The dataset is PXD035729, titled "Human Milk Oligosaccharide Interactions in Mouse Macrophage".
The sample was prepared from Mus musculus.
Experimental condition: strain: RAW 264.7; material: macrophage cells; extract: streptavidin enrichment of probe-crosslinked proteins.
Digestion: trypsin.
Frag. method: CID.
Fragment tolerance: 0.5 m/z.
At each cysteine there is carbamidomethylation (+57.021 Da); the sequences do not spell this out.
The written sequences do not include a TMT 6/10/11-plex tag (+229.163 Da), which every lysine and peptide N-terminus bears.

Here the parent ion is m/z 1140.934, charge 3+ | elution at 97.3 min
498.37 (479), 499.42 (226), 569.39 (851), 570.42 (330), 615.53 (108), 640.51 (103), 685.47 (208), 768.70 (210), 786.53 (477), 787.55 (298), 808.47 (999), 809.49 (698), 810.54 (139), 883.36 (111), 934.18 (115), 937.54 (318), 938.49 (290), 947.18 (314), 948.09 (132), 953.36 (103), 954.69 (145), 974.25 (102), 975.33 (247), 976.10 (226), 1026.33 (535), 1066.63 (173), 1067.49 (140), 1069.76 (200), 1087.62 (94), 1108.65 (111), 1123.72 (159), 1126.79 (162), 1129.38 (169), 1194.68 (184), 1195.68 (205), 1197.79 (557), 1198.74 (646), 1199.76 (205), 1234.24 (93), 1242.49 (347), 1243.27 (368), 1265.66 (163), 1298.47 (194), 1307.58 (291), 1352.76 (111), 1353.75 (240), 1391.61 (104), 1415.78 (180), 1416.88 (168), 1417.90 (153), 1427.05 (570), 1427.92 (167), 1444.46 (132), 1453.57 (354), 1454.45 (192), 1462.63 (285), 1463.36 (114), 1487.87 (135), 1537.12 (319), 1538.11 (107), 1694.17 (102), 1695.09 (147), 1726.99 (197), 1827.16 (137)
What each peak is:
| m/z | ion |
|---|---|
| 498.37 | y4 |
| 569.39 | y5 |
| 570.42 | y5 M+1 |
| 640.51 | y6 |
| 685.47 | b5 |
| 786.53 | b6 |
| 787.55 | b6 M+1 |
| 808.47 | y8 |
| 883.36 | b18^2 |
| 937.54 | y9 |
| 954.69 | b8 |
| 975.33 | b20-H2O^2 |
| 1066.63 | y10 |
| 1067.49 | y10 M+1 |
| 1108.65 | b10-H2O |
| 1126.79 | b10 |
| 1194.68 | y11 |
| 1197.79 | b11 |
| 1242.49 | b25^2 |
| 1265.66 | y12 |
| 1352.76 | y13 |
| 1453.57 | y14 |
| 1454.45 | y14 M+1 |
| 1694.17 | b17 |
| 1726.99 | y17 |
Hits:
* AVTIATPATAAPAAVSAATTTSAQEEPAAAPEPR selected as M+1 [85%]
Mods: only the fixed ones
Elemental formula: C144[13C]4H244N39[15N]O52
Monoisotopic mass: 3418.7783 Da
Share of listed intensity explained: 46%
Cleavages seen: 17 of 33
Source protein: Serine/arginine repetitive matrix protein 1 (Srrm1, Q52KI8)
Residues: 877-910
Order not fixed by the main ion series: A1-A5, P7-A8, T9-A10, P12-A17, P27-A28, P31-R34